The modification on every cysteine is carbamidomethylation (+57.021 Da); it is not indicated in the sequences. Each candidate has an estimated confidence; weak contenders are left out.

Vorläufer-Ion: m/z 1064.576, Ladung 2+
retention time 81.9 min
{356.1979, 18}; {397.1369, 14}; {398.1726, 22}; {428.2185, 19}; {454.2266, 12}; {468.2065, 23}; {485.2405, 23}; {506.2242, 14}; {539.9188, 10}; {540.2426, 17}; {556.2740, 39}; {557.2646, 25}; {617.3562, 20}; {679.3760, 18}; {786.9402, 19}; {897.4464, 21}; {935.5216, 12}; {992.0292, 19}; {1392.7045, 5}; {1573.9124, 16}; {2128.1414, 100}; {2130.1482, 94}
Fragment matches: 617.3562 is y6, 786.9402 is y15^2+, 356.1979 is b4, 485.2405 is b5 +E, 556.2740 is b6 +A, 468.2065 is b5-NH3, 2128.1414 is precursor
Top hit: LGANEAPPAIMSVFIGAQLTK [toss-up, 60%]; or anything else [toss-up, 40%]

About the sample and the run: Species sampled: Flavobacterium johnsoniae. Conditions of this sample: medium: CYE medium. The protease used was trypsin. Acquisition was done on timsTOF Pro.